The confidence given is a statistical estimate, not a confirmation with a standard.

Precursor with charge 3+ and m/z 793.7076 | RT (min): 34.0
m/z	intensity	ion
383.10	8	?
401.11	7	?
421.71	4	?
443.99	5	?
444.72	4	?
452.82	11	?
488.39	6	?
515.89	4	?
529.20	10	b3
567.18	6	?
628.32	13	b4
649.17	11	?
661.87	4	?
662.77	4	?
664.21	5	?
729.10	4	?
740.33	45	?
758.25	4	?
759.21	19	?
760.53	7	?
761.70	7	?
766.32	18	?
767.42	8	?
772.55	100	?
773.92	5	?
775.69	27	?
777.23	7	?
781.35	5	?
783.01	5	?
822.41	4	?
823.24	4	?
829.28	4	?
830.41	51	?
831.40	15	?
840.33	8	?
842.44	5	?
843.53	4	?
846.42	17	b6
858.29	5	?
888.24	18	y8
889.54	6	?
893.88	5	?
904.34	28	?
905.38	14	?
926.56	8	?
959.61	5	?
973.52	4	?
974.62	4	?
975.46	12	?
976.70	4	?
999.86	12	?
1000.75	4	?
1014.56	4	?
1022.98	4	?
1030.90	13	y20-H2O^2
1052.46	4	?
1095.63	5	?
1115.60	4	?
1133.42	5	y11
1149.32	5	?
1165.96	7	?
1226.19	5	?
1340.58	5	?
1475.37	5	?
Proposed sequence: [TMT6plex]-AIDVM[Oxidation]APSSESSAPSHSMSSR (0.50) / [TMT6plex]-AIDVMAPSSESSAPSHSM[Oxidation]SSR (0.40)
Localization is not certain.
From protein: Isoform 2 of Disks large-associated protein 4 (Dlgap4, B1AZP2-2)
Observed mass: 2378.101 Da

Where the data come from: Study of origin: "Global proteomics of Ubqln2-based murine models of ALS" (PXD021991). The study covers Homo sapiens and Mus musculus. Sample details: material: hippocampus; tmt channels: Ubqln2 knockout and wild type littermates mixed; method: TMT10-plex SPS-MS3, Orbitrap Fusion; fraction: 2. The proteins were cleaved with trypsin. Fragmentation type: CID. MS2 resolution: low (0.5 m/z tolerance).